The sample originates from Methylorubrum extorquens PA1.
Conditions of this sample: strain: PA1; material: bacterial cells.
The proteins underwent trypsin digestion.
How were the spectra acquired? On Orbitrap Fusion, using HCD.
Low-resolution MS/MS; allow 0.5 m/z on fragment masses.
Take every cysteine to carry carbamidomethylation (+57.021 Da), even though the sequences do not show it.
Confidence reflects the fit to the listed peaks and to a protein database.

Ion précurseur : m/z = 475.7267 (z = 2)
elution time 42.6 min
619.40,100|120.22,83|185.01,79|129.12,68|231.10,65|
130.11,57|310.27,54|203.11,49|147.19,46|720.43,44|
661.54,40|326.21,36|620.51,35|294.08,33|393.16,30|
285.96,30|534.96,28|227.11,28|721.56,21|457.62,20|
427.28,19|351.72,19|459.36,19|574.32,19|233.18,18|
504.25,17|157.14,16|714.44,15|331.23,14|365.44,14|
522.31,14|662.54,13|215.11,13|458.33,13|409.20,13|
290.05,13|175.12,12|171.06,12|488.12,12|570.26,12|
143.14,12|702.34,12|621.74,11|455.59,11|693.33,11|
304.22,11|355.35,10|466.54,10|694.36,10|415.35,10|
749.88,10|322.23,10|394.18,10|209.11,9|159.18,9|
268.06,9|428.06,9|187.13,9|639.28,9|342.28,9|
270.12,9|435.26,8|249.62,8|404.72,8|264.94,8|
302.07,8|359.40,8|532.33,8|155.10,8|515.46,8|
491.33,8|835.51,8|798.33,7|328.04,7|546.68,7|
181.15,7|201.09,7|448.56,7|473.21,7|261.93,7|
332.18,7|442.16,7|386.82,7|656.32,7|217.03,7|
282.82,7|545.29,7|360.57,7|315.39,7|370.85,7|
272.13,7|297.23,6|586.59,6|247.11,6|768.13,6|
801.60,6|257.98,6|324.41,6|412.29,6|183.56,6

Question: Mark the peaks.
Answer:
m/z 147.19: y1
m/z 294.08: y2
m/z 393.16: y3
m/z 522.31: y4
m/z 619.40: y5
m/z 310.27: y5²⁺
m/z 720.43: y6
m/z 835.51: y7
m/z 231.10: b2
m/z 332.18: b3
m/z 129.12: y1-H2O
m/z 639.28: b6-H2O
m/z 203.11: a2
m/z 304.22: a3
m/z 120.22: immonium F
m/z 394.18: y3 isotope
m/z 620.51: y5 isotope
m/z 721.56: y6 isotope

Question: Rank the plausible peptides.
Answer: DDTPEVFK (high)

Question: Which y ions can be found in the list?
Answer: y1, y2, y3, y4, y5, y6 and y7.

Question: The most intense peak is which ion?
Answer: m/z 619.40 = y5; the last 5 residues (PEVFK), charge 1+.

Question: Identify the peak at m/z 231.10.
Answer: m/z 231.10, ion b2, the first 2 residues (DD), charge 1+.